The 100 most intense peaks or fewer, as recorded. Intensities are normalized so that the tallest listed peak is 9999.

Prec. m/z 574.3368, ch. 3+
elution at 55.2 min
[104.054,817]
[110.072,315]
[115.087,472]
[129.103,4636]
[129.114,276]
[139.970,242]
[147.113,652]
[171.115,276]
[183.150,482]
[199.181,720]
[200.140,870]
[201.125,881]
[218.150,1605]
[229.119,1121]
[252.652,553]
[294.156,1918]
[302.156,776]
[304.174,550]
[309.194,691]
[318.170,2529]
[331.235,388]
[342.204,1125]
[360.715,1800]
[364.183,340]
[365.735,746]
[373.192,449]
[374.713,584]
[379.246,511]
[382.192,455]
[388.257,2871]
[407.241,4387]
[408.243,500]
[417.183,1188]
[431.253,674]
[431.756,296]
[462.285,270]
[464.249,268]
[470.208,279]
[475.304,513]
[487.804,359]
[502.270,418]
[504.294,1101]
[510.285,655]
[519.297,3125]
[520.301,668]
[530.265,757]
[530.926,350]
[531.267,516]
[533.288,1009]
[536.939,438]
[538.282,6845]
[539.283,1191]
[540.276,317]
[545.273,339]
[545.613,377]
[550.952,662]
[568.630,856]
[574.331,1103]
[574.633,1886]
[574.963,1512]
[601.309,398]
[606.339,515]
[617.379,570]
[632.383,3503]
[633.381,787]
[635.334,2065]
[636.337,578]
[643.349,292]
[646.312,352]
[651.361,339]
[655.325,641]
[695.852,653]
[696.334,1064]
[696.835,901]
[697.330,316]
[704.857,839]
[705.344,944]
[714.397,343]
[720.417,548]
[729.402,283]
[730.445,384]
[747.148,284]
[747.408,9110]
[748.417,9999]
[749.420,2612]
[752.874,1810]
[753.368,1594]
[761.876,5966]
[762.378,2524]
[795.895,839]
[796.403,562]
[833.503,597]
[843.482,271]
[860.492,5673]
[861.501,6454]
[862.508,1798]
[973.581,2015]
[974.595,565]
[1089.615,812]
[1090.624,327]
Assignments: 147.113 is y1, 218.150 is y2, 331.235 is y3, 388.257 is y4, 519.297 is y5, 632.383 is y6, 747.408 is y7, 860.492 is y8, 973.581 is y9, 294.156 is b3, 407.241 is b4, 538.282 is b5, 635.334 is b6, 318.170 is b6++, 748.417 is b7, 374.713 is b7++, 861.501 is b8, 431.253 is b8++, 1089.615 is b10, 200.140 is y2-H2O, 201.125 is y2-NH3, 502.270 is y5-NH3, 729.402 is y7-H2O, 129.103 is a2, 379.246 is a4, 510.285 is a5, 833.503 is a8, 574.331 is precursor+++, 171.115 is internal GL, 229.119 is internal LD, 302.156 is internal LMG, 342.204 is internal LLD, 373.192 is internal MGLA, 382.192 is internal HIM, 417.183 is internal DLMG, 104.054 is imm(M), 110.072 is imm(H), 408.243 is b4 13C, 431.756 is b8++ 13C, 520.301 is y5 13C, 539.283 is b5 13C, 633.381 is y6 13C, 636.337 is b6 13C, 749.420 is b7 13C, 862.508 is b8 13C, 1090.624 is b10 13C
Peptide call: GVHIMPILLDLMGLAK (confidence 0.99)
Formula: C79H137N19O19S2; Calculated mass: 1719.9780 Da; Mass error: +6.2 ppm; Matched intensity: 68%; Backbone bonds with an ion: 13 of 15; Organism: Methanococcus maripaludis; Neutral mass: 1719.989 Da

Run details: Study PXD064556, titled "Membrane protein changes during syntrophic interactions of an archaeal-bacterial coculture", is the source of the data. Species in the dataset: Nitratidesulfovibrio vulgaris str. Hildenborough and Methanococcus maripaludis S2. Conditions of this sample: treatment: monoculture; material: whole cells; medium: CCMA medium, anaerobic, 37 °C; time: stationary phase. Protease for the digest: trypsin. Fragmentation was carried out by HCD, with Orbitrap Exploris 480 as the instrument.